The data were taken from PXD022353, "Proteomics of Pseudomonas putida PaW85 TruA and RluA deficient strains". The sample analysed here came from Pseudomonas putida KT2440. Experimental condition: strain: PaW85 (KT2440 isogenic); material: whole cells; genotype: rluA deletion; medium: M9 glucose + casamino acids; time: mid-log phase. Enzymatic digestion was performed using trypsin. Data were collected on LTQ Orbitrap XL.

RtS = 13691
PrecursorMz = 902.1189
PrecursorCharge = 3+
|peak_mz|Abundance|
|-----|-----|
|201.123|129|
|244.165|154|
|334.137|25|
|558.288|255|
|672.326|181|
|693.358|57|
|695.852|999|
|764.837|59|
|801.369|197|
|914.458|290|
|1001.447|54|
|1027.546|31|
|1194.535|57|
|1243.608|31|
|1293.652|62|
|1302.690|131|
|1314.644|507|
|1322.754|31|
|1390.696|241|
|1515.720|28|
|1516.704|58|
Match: SILSEAMFNHLAPPGFEAVSAGSFPK
P(correct): 0.60
Observed mass: 2703.335 Da
Peak annotations:
201.123  b2
244.165  y2
334.137  internal-GFE
693.358  y7
695.852  y14^2
1243.608  b11
1293.652  y13
1314.644  b12
1390.696  y14